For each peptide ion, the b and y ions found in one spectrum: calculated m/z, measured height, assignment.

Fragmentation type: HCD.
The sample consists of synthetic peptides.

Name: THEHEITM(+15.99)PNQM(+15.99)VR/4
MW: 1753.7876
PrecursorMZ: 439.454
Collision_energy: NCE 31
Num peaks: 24
175.12 43 y1
211.12 3 y3^2
239.11 67 b2
253.11 21 b4^2
274.19 64 y2
275.14 3 y4^2
317.63 57 b5^2
332.17 4 y5^2
368.16 17 b3
374.17 51 b6^2
380.69 4 y6^2
402.85 9 b10^3
421.22 52 y3
424.70 100 b7^2
445.53 4 b11^3
498.22 79 b8^2
505.22 31 b4
549.28 72 y4
634.26 66 b5
663.32 21 y5
747.34 26 b6
760.38 13 y6
848.39 9 b7
995.43 16 b8

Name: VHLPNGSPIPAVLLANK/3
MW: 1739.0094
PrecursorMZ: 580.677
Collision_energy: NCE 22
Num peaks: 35
147.11 1 y1
237.13 1 b2
261.16 1 y2
281.16 1 b5^2
309.67 1 b6^2
329.22 1 y6^2
332.19 3 y3
350.22 3 b3
353.19 5 b7^2
401.71 33 b8^2
413.26 100 y8^2
445.28 4 y4
458.26 9 b9^2
506.78 2 b10^2
518.33 8 y10^2
542.30 2 b11^2
558.36 4 y5
561.31 1 b5
561.85 1 y11^2
591.84 3 b12^2
618.34 2 b6
648.38 2 b13^2
657.43 5 y6
695.91 1 y14^2
704.92 1 b14^2
705.37 20 b7
728.47 4 y7
752.45 1 y15^2
802.42 1 b8
825.52 69 y8
915.50 28 b9
938.60 1 y9
1035.66 5 y10
1083.59 1 b11
1182.66 1 b12

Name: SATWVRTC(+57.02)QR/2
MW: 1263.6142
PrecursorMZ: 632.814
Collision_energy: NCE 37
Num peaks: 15
159.08 71 b2
175.12 100 y1
260.12 25 b3
303.18 15 y2
360.68 6 y5^2
410.22 8 y6^2
463.21 24 y3
503.26 17 y7^2
545.27 15 b5
553.78 14 y8^2
564.26 66 y4
701.37 11 b6
819.43 4 y6
962.45 14 b8
1090.51 42 b9

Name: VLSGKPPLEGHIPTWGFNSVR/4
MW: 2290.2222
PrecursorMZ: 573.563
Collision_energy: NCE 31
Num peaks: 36
159.09 21 imm(W)
175.12 9 y1
213.16 30 b2
274.19 4 y2
300.19 2 b3
311.67 3 y5^2
361.22 11 y3
433.22 3 y7^2
475.26 34 y4
476.27 9 b14^3
485.31 2 b5
532.27 33 y9^2
557.31 2 b16^3
558.31 14 b11^2
588.81 2 y10^2
602.98 7 y16^3
614.86 9 b12^2
622.33 18 y5
679.35 52 y6
685.85 1 y12^2
693.70 7 y19^3
713.91 4 b14^2
731.39 4 y20^3
750.37 2 y13^2
835.46 2 b16^2
855.44 9 y15^2
865.43 29 y7
903.97 90 y16^2
966.48 13 y8
978.56 6 b10
1040.04 1 y19^2
1063.53 100 y9
1115.62 2 b11
1176.62 5 y10
1228.70 4 b12
1370.70 2 y12

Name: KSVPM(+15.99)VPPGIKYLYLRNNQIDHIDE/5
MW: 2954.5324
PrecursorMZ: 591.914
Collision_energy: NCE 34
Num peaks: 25
148.06 100 y1
206.63 5 b4^2
263.09 23 y2
280.15 59 b5^2
315.20 42 b3
329.68 3 b6^2
376.17 8 y3
412.26 68 b4
513.23 13 y4
548.28 2 y13^3
559.29 83 b5
628.26 7 y5
645.33 8 y15^3
658.36 33 b6
658.37 33 b17^3
683.84 5 y11^2
702.03 13 y17^3
734.38 46 y18^3
766.73 61 y19^3
821.91 6 y13^2
903.44 9 y14^2
909.49 4 b9
967.49 5 y15^2
1052.54 8 y17^2
1101.07 6 y18^2

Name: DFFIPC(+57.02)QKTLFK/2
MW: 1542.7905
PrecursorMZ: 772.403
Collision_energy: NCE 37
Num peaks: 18
147.11 6 y1
263.10 100 b2
294.18 8 y2
407.27 2 y3
410.17 21 b3
462.75 2 y7^2
508.31 7 y4
511.28 12 y8^2
523.26 1 b4
567.82 1 y9^2
569.27 1 b9^2
636.41 5 y5
764.47 4 y6
924.50 5 y7
1021.55 27 y8
1134.63 2 y9
1137.54 1 b9
1281.70 1 y10

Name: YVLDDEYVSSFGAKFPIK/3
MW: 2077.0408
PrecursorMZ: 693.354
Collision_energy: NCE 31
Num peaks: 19
147.11 100 y1
260.20 13 y2
263.14 90 b2
357.25 58 y3
504.32 26 y4
590.84 13 y11^2
672.37 26 y12^2
735.32 22 b6
736.89 18 y13^2
760.47 28 y7
794.41 38 y14^2
851.92 43 y15^2
907.54 22 y8
908.46 82 y16^2
958.00 16 y17^2
994.57 27 y9
1081.60 98 y10
1180.67 46 y11
1343.74 16 y12